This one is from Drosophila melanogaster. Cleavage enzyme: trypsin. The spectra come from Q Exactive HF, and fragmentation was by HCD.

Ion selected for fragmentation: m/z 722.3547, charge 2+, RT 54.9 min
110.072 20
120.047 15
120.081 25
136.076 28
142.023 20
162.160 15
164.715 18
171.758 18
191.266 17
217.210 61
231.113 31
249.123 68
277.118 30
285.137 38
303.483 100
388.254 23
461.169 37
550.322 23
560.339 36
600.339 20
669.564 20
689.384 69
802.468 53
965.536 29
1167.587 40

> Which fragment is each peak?
- y7, 689.38
- a2, 249.12
- y8, 802.47
- y11, 1167.59
- b4-H2O, 461.17
- y6, 560.34
- b2, 277.12
- y9, 965.54
- immonium Y, 136.08
- immonium F, 120.08
- y4, 388.25

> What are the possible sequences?
EFSDYIEATALGK, near certain, 99%

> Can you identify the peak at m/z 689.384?
The signal at m/z 689.384 corresponds to y7, namely the last 7 residues (EATALGK), charge 1+.

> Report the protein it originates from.
Uncharacterized protein, isoform A (gh06087, Q86BM0), residues 52 to 64.